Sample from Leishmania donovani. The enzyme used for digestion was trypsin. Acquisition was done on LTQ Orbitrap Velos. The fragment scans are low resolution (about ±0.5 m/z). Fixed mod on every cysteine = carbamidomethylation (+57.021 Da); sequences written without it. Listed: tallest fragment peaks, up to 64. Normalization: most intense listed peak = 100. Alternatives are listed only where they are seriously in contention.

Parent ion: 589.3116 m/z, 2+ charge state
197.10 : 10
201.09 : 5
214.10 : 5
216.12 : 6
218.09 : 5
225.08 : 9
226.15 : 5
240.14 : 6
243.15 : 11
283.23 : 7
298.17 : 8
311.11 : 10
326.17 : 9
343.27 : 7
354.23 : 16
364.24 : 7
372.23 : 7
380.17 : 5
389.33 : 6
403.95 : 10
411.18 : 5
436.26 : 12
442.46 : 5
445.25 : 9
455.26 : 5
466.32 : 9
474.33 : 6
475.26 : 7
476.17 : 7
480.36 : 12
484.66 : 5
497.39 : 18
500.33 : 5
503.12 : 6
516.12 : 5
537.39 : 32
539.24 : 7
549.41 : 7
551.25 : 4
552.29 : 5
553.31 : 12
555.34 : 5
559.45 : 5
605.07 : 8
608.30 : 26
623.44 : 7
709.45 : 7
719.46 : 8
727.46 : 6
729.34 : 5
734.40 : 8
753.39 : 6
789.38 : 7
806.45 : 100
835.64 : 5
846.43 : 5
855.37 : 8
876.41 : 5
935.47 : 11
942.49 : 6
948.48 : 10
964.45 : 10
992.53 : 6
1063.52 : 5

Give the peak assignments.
{"218.09": "y2 +AK", "480.36": "y4 +YV", "537.39": "y5 +G", "608.30": "y6 +A", "709.45": "y7 +T", "806.45": "y8 +P", "403.95": "y8²⁺", "935.47": "y9 +E", "243.15": "b2 +EL", "372.23": "b3 +E", "201.09": "y2-NH3", "789.38": "y8-NH3", "225.08": "b2-H2O", "354.23": "b3-H2O", "552.29": "b5-H2O", "942.49": "b9-H2O"}

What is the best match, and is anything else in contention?
ELEPTAGYVAK
Estimated confidence: 99%

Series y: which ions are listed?
y2, y4, y5, y6, y7, y8 and y9.

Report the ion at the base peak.
The m/z 806.45 peak is y8, meaning the last 8 residues (PTAGYVAK), charge 1+.

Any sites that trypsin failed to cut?
No site was missed.